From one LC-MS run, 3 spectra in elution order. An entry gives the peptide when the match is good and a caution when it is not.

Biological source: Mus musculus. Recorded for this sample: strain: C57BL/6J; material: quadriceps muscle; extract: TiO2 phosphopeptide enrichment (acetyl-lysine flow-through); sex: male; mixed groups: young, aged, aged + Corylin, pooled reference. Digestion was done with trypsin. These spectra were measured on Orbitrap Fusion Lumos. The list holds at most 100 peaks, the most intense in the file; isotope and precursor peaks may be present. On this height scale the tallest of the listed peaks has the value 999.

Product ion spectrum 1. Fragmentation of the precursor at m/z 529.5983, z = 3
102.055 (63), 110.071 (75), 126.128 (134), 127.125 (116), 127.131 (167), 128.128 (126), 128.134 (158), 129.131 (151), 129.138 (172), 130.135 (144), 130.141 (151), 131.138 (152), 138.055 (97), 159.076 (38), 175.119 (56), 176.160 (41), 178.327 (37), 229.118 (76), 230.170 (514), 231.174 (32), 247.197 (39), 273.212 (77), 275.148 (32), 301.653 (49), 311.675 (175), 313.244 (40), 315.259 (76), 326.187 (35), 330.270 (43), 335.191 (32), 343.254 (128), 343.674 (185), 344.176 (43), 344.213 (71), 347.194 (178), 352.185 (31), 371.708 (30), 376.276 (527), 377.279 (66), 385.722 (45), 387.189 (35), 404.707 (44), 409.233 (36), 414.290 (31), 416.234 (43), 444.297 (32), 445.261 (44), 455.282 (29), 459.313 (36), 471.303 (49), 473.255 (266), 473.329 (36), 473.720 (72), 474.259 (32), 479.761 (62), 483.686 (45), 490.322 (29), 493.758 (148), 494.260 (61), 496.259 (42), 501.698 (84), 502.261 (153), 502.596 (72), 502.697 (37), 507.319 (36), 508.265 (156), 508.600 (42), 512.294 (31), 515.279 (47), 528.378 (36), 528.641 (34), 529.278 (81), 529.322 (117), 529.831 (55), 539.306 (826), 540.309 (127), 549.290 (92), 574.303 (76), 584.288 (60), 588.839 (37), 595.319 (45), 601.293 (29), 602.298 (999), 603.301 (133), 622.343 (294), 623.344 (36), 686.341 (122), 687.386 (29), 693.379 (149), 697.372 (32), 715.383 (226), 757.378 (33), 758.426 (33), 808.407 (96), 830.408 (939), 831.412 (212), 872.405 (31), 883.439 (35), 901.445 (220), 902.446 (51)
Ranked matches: {"(tmt)-NEELDAM(ox)M(diox)K(tmt)": "90%"}
Calculated mass: 1585.7733 Da | Observed mass: 1585.773 Da | Order not shown by the fragments: none
Peaks accounted for: 602.30 b3, 830.41 b5, 539.31 y2, 376.28 y1, 230.17 cleaved tag, 622.34 y3-CH4SO, 473.26 b2, 715.38 b4, 901.45 b6, 831.41 b5 isotope, 343.67 y3++, 311.68 y3-CH4SO++, 129.14 tag reporter, 127.13 tag reporter, 128.13 tag reporter, 508.27 prec-CH4SO+++, 131.14 tag reporter, 129.13 tag reporter, 130.14 tag reporter, 693.38 y4-CH4SO, 130.14 tag reporter, 126.13 tag reporter, 603.30 b3 isotope, 540.31 y2 isotope, 128.13 tag reporter, 686.34 y3, 127.13 tag reporter, 808.41 y5-CH4SO, 574.30 a3, 229.12 int LD, 344.21 b1, 377.28 y1 isotope, 102.06 imm. E, 584.29 b3-H2O, 902.45 b6 isotope, 445.26 a2, 344.18 y3++ isotope, 508.60 prec-CH4SO+++ isotope, 623.34 y3-CH4SO isotope, 883.44 b6-H2O, 757.38 y4, 697.37 b4-H2O, 474.26 b2 isotope, 231.17 cleaved tag isotope, 872.41 y5, 687.39 a4

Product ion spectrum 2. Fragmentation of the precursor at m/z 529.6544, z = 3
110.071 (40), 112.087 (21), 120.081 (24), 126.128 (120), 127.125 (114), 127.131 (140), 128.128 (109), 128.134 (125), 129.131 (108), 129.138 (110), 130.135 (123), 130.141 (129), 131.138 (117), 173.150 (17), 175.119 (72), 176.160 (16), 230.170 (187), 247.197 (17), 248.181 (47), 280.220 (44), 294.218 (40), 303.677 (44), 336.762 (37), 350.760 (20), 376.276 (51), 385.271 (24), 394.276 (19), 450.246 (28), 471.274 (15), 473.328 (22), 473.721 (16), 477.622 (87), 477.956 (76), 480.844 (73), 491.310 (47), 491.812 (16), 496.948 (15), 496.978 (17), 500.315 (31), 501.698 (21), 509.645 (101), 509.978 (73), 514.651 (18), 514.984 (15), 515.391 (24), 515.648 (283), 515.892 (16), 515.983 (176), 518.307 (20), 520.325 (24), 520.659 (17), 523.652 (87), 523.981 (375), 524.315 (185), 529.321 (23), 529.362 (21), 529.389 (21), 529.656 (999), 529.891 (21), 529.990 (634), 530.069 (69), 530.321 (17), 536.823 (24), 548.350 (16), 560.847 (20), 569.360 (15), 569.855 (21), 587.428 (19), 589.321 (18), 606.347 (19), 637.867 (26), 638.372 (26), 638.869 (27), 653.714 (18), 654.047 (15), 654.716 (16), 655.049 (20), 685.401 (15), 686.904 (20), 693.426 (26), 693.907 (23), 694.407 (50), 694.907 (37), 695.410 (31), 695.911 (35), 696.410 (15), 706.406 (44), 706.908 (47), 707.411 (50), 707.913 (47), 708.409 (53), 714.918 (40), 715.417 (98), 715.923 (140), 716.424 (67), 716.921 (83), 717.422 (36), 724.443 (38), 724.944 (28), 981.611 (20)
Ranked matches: {"(tmt)-K(tmt)IS(-h2o)PDRFQR": "70%", "(tmt)-K(tmt)ISPD(-h2o)RFQR": "15%"}
Localization is not certain.
Observed mass: 1585.941 Da
Peaks accounted for under the best match: 529.66 prec+++, 529.99 prec+++ isotope, 523.98 prec-NH3+++, 230.17 cleaved tag, 524.32 prec-NH3+++ isotope, 127.13 tag reporter, 130.14 tag reporter, 128.13 tag reporter, 130.14 tag reporter, 126.13 tag reporter, 131.14 tag reporter, 127.13 tag reporter, 129.14 tag reporter, 128.13 tag reporter, 129.13 tag reporter, 523.65 prec-H2O+++, 175.12 y1, 491.31 b5++, 303.68 y4++, 294.22 b1++, 450.25 y3, 120.08 imm. F, 385.27 b3++, 112.09 imm. R-NH3, 350.76 b2++, 560.85 b6-NH3++, 981.61 b5, 606.35 y4, 587.43 b1, 589.32 y4-NH3, 530.32 prec+++ 2nd isotope, 491.81 b5++ isotope, 569.36 b6++

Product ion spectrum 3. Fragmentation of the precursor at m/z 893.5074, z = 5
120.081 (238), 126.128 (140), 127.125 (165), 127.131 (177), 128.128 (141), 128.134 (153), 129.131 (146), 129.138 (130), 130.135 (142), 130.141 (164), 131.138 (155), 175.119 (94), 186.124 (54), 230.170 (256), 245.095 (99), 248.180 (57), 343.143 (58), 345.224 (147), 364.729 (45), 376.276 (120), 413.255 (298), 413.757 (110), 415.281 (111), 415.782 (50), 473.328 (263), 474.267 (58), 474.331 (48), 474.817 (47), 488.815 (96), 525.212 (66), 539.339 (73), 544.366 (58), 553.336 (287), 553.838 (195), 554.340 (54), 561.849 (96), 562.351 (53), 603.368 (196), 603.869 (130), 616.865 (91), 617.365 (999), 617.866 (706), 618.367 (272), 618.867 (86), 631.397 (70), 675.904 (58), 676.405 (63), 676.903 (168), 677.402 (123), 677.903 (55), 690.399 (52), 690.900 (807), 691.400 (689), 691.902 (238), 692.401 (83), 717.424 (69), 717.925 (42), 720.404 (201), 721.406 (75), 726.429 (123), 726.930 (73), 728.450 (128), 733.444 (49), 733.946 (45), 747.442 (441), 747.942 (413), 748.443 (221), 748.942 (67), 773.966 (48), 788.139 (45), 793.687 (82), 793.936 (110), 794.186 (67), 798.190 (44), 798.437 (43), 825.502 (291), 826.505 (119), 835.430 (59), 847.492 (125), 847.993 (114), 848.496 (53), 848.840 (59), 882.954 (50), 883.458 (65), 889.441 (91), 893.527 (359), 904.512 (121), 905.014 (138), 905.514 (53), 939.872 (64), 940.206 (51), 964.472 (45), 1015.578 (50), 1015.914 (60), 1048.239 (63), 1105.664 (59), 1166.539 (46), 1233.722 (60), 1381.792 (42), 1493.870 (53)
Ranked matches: {"(tmt)-TDK(tmt)GIYTLTLENPVK(tmt)SIS(ph)GEINVNVIAPPSAPK(tmt) as its M+1 isotope": "40%", "(tmt)-TDK(tmt)GIYTLTLENPVK(tmt)S(ph)ISGEINVNVIAPPSAPK(tmt) as its M+1 isotope": "35%", "(tmt)-TDK(tmt)GIYTLTLENPVK(tmt)S(ph)ISGEINVN(deam)VIAPPSAPK(tmt)": "5%", "(tmt)-TDK(tmt)GIYTLTLENPVK(tmt)S(ph)ISGEIN(deam)VNVIAPPSAPK(tmt)": "5%"}
Observed mass: 4462.501 Da (M+1 peak)
Peaks accounted for under the best match: 413.26 y6++, 825.50 y6, 473.33 y2, 230.17 cleaved tag, 127.13 tag reporter, 127.13 tag reporter, 130.14 tag reporter, 131.14 tag reporter, 128.13 tag reporter, 129.13 tag reporter, 130.14 tag reporter, 128.13 tag reporter, 126.13 tag reporter, 905.01 b12++ isotope, 129.14 tag reporter, 728.45 y5, 847.49 b11++, 726.43 b9++, 904.51 b12++, 376.28 y1, 826.51 y6 isotope, 847.99 b11++ isotope, 413.76 y6++ isotope, 726.93 b9++ isotope, 631.40 y4, 717.42 b9-H2O++, 676.41 b8++ isotope, 675.90 b8++, 544.37 y3, 905.51 b12++ 2nd isotope, 848.50 b11++ 2nd isotope, 773.97 b10-H2O++, 474.33 y2 isotope, 364.73 y5++, 717.93 b9-H2O++ isotope